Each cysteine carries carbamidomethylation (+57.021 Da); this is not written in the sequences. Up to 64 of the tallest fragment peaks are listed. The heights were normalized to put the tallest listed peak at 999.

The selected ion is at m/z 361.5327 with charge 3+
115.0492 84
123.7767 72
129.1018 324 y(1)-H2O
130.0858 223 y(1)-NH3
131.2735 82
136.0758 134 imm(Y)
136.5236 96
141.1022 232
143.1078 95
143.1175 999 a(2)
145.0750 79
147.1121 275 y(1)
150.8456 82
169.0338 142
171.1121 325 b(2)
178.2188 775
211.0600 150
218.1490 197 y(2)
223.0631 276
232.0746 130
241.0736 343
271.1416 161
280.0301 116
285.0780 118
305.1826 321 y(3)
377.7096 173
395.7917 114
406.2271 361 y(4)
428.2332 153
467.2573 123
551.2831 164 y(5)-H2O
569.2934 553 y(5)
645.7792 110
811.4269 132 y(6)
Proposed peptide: AVTK[GG]YTSAK (0.99)
Formula: C47H79N13O16; Calculated monoisotopic mass: 1081.5768 Da; Share of listed intensity explained: 52%; Bond coverage: 7 of 8; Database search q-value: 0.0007

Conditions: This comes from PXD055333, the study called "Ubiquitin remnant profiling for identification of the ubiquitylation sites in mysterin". Taxon: Homo sapiens. Recorded for this sample: strain: HEK293T; material: cells; extract: K-ε-GG ubiquitin remnant peptide enrichment. The proteins underwent trypsin digestion. Setup: Orbitrap Fusion Lumos, HCD.